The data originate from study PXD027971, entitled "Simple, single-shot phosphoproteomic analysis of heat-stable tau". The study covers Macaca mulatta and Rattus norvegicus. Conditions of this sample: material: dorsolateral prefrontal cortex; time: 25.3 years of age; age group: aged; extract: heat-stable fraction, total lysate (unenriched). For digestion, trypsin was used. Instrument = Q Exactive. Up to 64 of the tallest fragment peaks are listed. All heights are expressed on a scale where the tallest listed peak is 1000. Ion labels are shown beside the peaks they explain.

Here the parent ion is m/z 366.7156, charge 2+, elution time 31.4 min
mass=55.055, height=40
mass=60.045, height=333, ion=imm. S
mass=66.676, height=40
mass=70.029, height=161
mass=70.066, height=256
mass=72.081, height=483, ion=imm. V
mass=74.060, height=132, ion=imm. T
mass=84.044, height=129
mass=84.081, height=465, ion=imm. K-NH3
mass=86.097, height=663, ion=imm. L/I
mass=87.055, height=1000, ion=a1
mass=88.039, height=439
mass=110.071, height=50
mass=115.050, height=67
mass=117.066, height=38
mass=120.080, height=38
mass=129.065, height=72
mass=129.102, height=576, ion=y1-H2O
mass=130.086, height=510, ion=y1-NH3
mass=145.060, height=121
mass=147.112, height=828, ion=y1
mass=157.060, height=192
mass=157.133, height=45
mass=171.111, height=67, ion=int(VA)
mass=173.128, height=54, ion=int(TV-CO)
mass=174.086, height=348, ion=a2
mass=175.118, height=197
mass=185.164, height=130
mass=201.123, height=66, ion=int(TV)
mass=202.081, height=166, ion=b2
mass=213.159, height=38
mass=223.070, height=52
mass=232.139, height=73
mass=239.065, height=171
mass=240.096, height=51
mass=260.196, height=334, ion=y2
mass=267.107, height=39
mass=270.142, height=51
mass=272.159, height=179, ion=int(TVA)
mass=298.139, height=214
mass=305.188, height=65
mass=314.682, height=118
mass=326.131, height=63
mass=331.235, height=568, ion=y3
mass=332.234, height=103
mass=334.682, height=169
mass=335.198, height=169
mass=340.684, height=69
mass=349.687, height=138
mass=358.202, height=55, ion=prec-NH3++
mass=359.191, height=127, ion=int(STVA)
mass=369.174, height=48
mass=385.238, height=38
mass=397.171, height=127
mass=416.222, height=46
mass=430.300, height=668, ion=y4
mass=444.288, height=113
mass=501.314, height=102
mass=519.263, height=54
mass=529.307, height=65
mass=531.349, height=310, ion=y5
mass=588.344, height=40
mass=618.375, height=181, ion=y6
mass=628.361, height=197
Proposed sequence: NSTVAIK - firm, 99%
Modified residues: none; Formula: C31H57N9O11; Calculated monoisotopic mass: 731.4178 Da; Error: -1.5 ppm; Bonds covered: 6 of 6; Order not fixed by the main ion series: none